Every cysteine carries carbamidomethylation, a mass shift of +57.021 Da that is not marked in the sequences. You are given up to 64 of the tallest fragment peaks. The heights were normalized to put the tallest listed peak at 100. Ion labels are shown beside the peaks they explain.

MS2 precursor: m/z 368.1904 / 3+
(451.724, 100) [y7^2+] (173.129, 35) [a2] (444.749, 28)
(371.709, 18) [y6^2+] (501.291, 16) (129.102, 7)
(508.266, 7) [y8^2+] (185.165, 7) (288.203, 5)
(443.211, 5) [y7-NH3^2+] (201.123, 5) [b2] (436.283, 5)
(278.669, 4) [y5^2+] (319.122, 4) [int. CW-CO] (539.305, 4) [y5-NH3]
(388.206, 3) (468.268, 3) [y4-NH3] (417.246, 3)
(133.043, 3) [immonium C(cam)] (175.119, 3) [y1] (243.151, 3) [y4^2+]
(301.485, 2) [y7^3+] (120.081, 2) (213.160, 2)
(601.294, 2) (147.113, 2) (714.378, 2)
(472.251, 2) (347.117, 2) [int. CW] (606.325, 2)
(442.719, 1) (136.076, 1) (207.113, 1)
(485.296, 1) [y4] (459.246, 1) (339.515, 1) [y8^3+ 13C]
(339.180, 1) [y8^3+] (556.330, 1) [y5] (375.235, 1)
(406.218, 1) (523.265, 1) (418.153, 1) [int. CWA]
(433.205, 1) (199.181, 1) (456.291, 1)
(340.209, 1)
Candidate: SLCWAPRGR
Reliability: near certain
Next best: nothing close
Modified residues: only the fixed ones; Elemental formula: C47H75N17O12S; Calculated monoisotopic mass: 1101.5502 Da; Precursor mass error: -0.7 ppm; Cleavages seen: 6 of 8; Precursor neutral mass: 1101.549 Da; Residues the ladder does not order: P6-G8

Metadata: Ions fragmented via HCD. No biological sample was used; the peptides were synthesised.